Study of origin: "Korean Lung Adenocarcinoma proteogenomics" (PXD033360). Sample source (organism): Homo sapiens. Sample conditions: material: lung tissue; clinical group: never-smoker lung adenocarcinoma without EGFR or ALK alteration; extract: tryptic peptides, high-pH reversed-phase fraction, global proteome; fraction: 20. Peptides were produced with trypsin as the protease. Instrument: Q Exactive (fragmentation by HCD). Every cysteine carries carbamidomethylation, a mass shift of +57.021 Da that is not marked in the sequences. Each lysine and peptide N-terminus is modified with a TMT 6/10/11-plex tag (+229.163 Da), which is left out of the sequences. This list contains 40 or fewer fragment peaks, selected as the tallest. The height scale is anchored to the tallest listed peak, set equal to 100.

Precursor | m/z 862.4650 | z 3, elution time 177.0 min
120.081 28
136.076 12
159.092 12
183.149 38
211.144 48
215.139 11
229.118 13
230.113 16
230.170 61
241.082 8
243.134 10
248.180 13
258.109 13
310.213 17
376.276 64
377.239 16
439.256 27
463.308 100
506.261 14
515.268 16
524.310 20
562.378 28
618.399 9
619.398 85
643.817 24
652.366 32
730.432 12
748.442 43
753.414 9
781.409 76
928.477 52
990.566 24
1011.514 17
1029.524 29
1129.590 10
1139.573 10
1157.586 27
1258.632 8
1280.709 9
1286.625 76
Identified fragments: {"120.081": "imm. F", "183.149": "PL-CO internal", "211.144": "PL internal", "215.139": "EI-CO internal", "229.118": "VE internal", "230.113": "TQ internal", "230.170": "whole tag", "243.134": "EI internal", "258.109": "QE internal", "310.213": "PLV internal", "376.276": "y1+", "377.239": "b1+", "439.256": "EPLV internal", "463.308": "y2+", "524.310": "b2+", "562.378": "y3+", "619.398": "y4+", "652.366": "b3+", "730.432": "y5-H2O+", "748.442": "y5+", "753.414": "a4+", "781.409": "b4+", "928.477": "b5+", "990.566": "y7+", "1011.514": "b6-H2O+", "1029.524": "b6+", "1129.590": "a7+", "1139.573": "b7-H2O+", "1157.586": "b7+", "1258.632": "a8+", "1286.625": "b8+"}
Candidate peptides:
1. FFQEFTQEPLVEIEGVSK - almost certain
From protein: Zinc finger protein 131 (ZNF131, P52739); Residues: 62-79; Measured neutral mass: 2584.373 Da; Stretches of unproven order: P9-V11, E12-I13